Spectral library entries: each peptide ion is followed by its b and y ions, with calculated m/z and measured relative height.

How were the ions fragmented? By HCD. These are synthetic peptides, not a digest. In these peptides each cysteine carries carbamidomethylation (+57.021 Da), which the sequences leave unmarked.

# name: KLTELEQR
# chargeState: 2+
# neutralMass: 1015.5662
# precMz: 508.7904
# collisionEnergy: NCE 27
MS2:
175.119, 3 = y1
242.186, 11 = b2
303.178, 19 = y2
343.234, 3 = b3
432.220, 6 = y3
472.277, 2 = b4
545.304, 11 = y4
585.361, 2 = b5
674.347, 15 = y5
714.403, 7 = b6
775.394, 100 = y6
842.462, 2 = b7
888.479, 59 = y7
END

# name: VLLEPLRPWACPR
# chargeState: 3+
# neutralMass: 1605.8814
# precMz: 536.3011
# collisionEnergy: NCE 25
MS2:
213.160, 23 = b2
326.244, 4 = b3
455.286, 2 = b4
503.239, 1 = y4
576.808, 49 = y9 2+
641.330, 29 = y10 2+
697.872, 100 = y11 2+
754.414, 11 = y12 2+
END

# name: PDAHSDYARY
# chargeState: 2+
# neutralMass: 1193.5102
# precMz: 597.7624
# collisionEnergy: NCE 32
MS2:
182.081, 7 = y1
213.087, 28 = b2
284.124, 14 = b3
338.182, 3 = y2
409.219, 9 = y3
421.183, 10 = b4
456.204, 41 = y7 2+
491.723, 28 = y8 2+
507.225, 9 = b9 2+
508.215, 2 = b5
549.236, 19 = y9 2+
572.283, 37 = y4
623.242, 5 = b6
687.310, 24 = y5
774.342, 100 = y6
911.401, 29 = y7
982.438, 19 = y8
1097.465, 15 = y9
END

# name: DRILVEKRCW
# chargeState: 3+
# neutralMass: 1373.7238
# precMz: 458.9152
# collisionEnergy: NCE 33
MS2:
205.097, 6 = y1
249.655, 1 = b4 2+
272.135, 18 = b2
325.166, 27 = y4 2+
365.128, 5 = y2
385.219, 52 = b3
389.687, 11 = y5 2+
439.221, 8 = y6 2+
495.763, 4 = y7 2+
498.303, 100 = b4
505.809, 10 = b8 2+
521.229, 28 = y3
552.305, 5 = y8 2+
585.824, 9 = b9 2+
597.372, 35 = b5
649.324, 41 = y4
726.414, 17 = b6
778.366, 46 = y5
854.509, 1 = b7
877.435, 9 = y6
END

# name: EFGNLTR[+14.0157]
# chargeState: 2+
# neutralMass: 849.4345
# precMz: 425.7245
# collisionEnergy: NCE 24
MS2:
189.135, 43 = y1
259.158, 2 = y4 2+
277.118, 7 = b2
287.669, 3 = y5 2+
290.182, 75 = y2
361.203, 16 = y6 2+
403.266, 57 = y3
517.309, 18 = y4
574.331, 100 = y5
721.399, 6 = y6
END

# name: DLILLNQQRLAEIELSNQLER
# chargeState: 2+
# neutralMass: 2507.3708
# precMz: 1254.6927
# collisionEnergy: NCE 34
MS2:
175.119, 76 = y1
229.118, 35 = b2
304.162, 6 = y2
342.202, 67 = b3
417.246, 9 = y3
455.286, 34 = b4
545.304, 7 = y4
568.370, 9 = b5
639.880, 2 = b11 2+
659.347, 7 = y5
682.413, 2 = b6
704.401, 4 = b12 2+
746.379, 14 = y6
760.943, 1 = b13 2+
785.931, 5 = y13 2+
810.472, 4 = b7
825.465, 3 = b14 2+
849.960, 5 = y14 2+
859.463, 40 = y7
913.990, 9 = y15 2+
938.531, 2 = b8
971.011, 6 = y16 2+
988.506, 16 = y8
1027.553, 4 = y17 2+
1046.573, 2 = b18 2+
1084.095, 5 = y18 2+
1094.632, 11 = b9
1101.590, 30 = y9
1140.637, 4 = y19 2+
1197.179, 100 = y20 2+
1207.716, 5 = b10
1230.632, 10 = y10
1278.753, 7 = b11
1301.670, 18 = y11
1407.795, 20 = b12
1414.754, 17 = y12
1520.880, 6 = b13
1649.922, 16 = b14
1763.006, 4 = b15
1850.038, 2 = b16
1964.081, 2 = b17
END

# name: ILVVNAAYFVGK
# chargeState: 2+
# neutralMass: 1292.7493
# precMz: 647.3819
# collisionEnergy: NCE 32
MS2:
147.113, 2 = y1
204.134, 14 = y2
227.175, 100 = b2
303.203, 11 = y3
326.244, 25 = b3
425.312, 2 = b4
450.271, 16 = y4
613.334, 13 = y5
684.372, 14 = y6
755.409, 13 = y7
869.452, 37 = y8
968.520, 37 = y9
1067.588, 32 = y10
1180.672, 4 = y11
END